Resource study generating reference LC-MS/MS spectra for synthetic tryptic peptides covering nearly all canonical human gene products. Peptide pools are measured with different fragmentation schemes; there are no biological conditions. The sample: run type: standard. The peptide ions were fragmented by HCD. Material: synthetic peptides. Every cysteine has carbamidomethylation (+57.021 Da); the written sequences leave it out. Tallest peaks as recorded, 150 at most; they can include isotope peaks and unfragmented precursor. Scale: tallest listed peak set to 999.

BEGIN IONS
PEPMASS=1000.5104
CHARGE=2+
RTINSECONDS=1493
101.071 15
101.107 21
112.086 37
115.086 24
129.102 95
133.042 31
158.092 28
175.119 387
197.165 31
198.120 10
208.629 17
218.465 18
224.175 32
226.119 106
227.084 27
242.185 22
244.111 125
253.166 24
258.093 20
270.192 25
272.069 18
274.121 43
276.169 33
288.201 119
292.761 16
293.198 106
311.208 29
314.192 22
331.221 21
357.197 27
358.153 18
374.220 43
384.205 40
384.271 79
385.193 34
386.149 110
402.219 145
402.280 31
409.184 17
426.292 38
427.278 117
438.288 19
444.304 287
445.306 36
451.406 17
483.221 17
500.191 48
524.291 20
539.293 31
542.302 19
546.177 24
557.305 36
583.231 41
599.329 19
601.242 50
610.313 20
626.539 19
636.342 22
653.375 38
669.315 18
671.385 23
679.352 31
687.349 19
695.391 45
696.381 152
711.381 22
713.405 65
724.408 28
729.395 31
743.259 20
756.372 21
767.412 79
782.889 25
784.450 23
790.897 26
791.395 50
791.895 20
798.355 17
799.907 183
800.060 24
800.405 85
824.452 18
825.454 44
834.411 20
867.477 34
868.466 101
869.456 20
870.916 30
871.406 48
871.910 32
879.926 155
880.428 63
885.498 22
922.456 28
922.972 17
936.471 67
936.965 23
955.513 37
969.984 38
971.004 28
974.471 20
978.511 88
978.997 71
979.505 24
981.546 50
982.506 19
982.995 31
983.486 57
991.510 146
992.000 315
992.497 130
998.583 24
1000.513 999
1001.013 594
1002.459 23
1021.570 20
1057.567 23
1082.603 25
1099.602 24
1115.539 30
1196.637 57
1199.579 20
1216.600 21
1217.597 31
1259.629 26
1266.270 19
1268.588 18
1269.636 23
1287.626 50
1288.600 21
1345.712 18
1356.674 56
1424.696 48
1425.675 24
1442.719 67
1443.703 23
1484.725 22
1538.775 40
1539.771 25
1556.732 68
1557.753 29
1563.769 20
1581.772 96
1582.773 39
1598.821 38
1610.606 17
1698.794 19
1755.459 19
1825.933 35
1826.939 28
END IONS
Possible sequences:
* KLCPQCNTITAPGDLRR - high
Theoretical neutral mass: 1999.0091 Da
Neutral mass: 1999.006 Da
Order not fixed by the main ion series: P4-Q5, C6-N7, P12-D14
Matched peaks: y1 at 175.119; y2 at 331.221; y3 at 444.304; y6 at 713.405; y7 at 784.450; y8 at 885.498; y9 at 998.583; y10 at 1099.602; y12++ at 687.349; y14 at 1598.821; y14++ at 799.907; y15++ at 879.926; y16++ at 936.471; b2 at 242.185; b3 at 402.219; b8 at 1002.459; b9 at 1115.539; b10 at 1216.600; b11 at 1287.626; b14 at 1556.732; b16 at 1825.933; y1-NH3 at 158.092; y2-NH3 at 314.192; y3-H2O at 426.292; y3-NH3 at 427.278; y4-NH3 at 542.302; y5-NH3 at 599.329; y6-H2O at 695.391; y6-NH3 at 696.381; y7-NH3 at 767.412; y8-H2O at 867.477; y8-NH3 at 868.466; y9-NH3 at 981.546; y10-NH3 at 1082.603; y11-NH3 at 1196.637; y12-NH3 at 1356.674; y13-NH3 at 1484.725; y14-NH3 at 1581.772; y14-H2O++ at 790.897; y14-NH3++ at 791.395; y15-H2O++ at 870.916; y15-NH3++ at 871.406; b2-H2O at 224.175; b3-H2O at 384.205; b3-NH3 at 385.193; b5-NH3 at 610.313; b10-NH3 at 1199.579; b11-H2O at 1269.636; b13-NH3 at 1424.696; a1 at 101.107; a3 at 374.220; a11 at 1259.629; precursor-H2O++ at 991.510; precursor-NH3++ at 992.000; precursor++ at 1000.513; internal-PQ at 226.119; internal-CP at 258.093; internal-LR at 270.192; internal-LC at 274.121; internal-CPQ at 386.149; internal-PQCN at 500.191; internal-PGDLR at 539.293; internal-PQCNT at 601.242; Imm-Q at 101.071; Imm-R-NH3 at 112.086; y3 iso1 at 445.306; y14-NH3++ iso1 at 791.895; y14++ iso1 at 800.405; y15-NH3++ iso1 at 871.910; y15++ iso1 at 880.428; y16++ iso1 at 936.965; precursor-NH3++ iso1 at 992.497; precursor++ iso1 at 1001.013; y14-NH3 iso1 at 1582.773; b16 iso1 at 1826.939